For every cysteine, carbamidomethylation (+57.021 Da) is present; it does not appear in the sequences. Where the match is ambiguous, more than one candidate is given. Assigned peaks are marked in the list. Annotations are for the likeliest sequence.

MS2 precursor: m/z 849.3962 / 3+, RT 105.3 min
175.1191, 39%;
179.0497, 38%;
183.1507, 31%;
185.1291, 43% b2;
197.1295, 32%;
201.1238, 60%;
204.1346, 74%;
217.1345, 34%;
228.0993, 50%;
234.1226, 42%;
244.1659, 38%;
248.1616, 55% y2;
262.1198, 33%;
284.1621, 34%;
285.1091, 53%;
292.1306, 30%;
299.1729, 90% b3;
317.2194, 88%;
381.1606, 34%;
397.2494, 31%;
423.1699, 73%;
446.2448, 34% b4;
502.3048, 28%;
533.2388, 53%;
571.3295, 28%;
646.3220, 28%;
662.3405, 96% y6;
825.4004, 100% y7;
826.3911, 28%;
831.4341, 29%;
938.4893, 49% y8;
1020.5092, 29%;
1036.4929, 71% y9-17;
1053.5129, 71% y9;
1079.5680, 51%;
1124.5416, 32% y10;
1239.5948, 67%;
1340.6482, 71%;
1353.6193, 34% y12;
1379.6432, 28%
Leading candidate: AINFVGNYWQDNADLYGEEVTK, probability 0.90
Modified residues: none; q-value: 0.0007; Order not fixed by the main ion series: A1-I2, V5-Q10, D11-N12, G17-V20, T21-K22

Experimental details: Origin (species): Bombyx mori. Sample conditions: material: whole animal; time: pupa, day 3 post-pupation; stage: pupa. Protease: trypsin. Measured on Orbitrap Exploris 480 (HCD).